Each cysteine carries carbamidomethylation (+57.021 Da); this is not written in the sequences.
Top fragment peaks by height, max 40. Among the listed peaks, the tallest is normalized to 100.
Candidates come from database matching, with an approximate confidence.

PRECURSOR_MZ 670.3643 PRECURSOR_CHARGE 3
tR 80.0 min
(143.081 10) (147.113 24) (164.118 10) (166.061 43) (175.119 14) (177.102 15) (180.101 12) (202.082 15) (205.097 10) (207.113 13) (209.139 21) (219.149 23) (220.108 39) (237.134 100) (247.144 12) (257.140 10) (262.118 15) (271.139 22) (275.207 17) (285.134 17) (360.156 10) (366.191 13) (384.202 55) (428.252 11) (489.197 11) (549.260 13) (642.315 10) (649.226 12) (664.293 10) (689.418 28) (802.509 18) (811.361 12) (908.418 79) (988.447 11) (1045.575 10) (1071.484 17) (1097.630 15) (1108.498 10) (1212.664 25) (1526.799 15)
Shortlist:
  VHFVSNIDGTHIAETLKK (99%)
Modifications: none
Precursor error: -1.5 ppm
Intensity explained: 48%
Bonds covered: 8 of 17
Measured neutral mass: 2008.071 Da
Residues whose order the peaks leave open: V1-H2, V4-I7, G9-H11, A13-L16
Peak assignments: y1+ (147.113) | y2+ (275.207) | y6+ (689.418) | y7+ (802.509) | y10+ (1097.630) | y11+ (1212.664) | b2+ (237.134) | b3+ (384.202) | b3-H2O+ (366.191) | a2+ (209.139) | int(SN) (202.082) | int(FV-CO) (219.149) | int(FV) (247.144) | int(HF-CO) (257.140) | int(HF) (285.134)

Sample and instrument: Sample: Schistosoma mansoni. Recorded for this sample: material: male posterior third (back end); time: adult, 45 days after mouse infection; sex: male. The digesting enzyme was trypsin.